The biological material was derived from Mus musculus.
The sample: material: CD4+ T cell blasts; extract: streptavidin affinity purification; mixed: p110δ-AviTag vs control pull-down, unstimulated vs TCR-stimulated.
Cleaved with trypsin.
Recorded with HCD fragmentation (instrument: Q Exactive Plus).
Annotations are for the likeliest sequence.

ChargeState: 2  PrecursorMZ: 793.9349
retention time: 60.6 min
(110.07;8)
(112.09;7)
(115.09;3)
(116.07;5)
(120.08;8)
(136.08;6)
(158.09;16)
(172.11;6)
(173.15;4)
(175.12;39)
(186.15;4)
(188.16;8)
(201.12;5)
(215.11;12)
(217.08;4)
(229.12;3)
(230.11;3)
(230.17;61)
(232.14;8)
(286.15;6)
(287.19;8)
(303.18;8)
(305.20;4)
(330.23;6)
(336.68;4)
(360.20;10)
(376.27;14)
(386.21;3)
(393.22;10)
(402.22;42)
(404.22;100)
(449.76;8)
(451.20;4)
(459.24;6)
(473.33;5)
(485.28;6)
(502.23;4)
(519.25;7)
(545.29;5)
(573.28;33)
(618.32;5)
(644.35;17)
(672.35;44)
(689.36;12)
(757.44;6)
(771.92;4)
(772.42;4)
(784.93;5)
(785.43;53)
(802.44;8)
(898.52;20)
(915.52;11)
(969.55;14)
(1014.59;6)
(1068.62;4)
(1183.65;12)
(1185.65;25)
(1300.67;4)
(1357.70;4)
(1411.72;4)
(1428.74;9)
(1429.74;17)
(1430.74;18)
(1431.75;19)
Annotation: imm(R-NH3) at 112.09 | y1-NH3 at 158.09 | y1 at 175.12 | y2-NH3 at 215.11 | internal DT at 217.08 | internal TAG at 230.11 | cleaved tag at 230.17 | y2 at 232.14 | y3-NH3 at 286.15 | b1 at 287.19 | y3 at 303.18 | y4-H2O at 386.21 | b2 at 402.22 | y4 at 404.22 | b3 at 459.24 | y5-NH3 at 502.23 | y5 at 519.25 | a4 at 545.29 | b4 at 573.28 | y6 at 618.32 | a5 at 644.35 | b5 at 672.35 | y7 at 689.36 | a6 at 757.44 | p-H2O++ at 784.93 | b6 at 785.43 | y8 at 802.44 | b7 at 898.52 | y9 at 915.52 | b8 at 969.55 | y10 at 1014.59 | b9 at 1068.62 | b10 at 1183.65 | y12 at 1185.65 | y13 at 1300.67
Interpretation: (+229.16)-GDGNVLIAVDTAGR 99%
Formula: C64[13C]4H116N19[15N]O23
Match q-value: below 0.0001
From protein: Cleavage and polyadenylation specificity factor subunit 2 (Cpsf2, O35218)
Taxon: Mus musculus
Order not fixed by the main ion series: none